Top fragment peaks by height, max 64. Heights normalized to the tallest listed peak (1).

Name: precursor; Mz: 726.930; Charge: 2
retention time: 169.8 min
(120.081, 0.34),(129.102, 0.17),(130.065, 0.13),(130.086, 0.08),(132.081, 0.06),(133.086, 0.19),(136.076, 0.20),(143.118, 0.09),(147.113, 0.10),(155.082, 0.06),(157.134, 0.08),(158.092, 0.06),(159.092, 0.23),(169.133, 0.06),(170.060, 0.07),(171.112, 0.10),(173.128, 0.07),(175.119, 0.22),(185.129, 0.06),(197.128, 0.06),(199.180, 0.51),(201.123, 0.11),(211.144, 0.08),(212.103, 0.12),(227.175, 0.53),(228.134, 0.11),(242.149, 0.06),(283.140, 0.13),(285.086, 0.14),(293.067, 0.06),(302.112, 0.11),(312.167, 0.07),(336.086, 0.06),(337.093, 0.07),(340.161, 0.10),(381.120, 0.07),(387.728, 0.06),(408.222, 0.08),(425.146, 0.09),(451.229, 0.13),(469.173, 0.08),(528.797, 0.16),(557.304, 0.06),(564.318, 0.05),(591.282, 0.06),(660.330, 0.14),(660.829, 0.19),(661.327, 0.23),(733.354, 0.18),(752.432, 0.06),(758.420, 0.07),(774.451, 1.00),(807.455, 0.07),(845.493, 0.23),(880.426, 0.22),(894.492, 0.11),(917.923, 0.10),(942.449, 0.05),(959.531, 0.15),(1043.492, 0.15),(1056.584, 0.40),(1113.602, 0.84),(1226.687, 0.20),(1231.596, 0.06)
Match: LLIGPNAPLIFER
Estimated confidence: 99%
Alternative assignments: none
PTMs: none | Formula: C69H113N17O17 | Explained intensity: 56% | Backbone bonds with an ion: 9 of 12 | Source protein: Hydroxymethylglutaryl-CoA synthase, cytoplasmic (HMGCS1, Q01581) | Position in protein: 179-191 | Precursor neutral mass: 1451.845 Da
Interpreted peaks:
| m/z | ion |
|---|---|
| 120.081 | imm. F |
| 143.118 | int. IG-CO |
| 155.082 | int. GP |
| 158.092 | y1-NH3 |
| 171.112 | int. IG |
| 175.119 | y1 |
| 199.180 | a2 |
| 211.144 | int. PL |
| 212.103 | int. PN |
| 227.175 | b2 |
| 283.140 | int. PNA |
| 340.161 | int. GPNA |
| 387.728 | y6++ |
| 451.229 | y3 |
| 528.797 | y9++ |
| 557.304 | y10++ |
| 564.318 | y4 |
| 774.451 | y6 |
| 845.493 | y7 |
| 959.531 | y8 |
| 1056.584 | y9 |
| 1113.602 | y10 |
| 1226.687 | y11 |

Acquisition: Sample source (organism): Homo sapiens. Precursor fragmentation: HCD.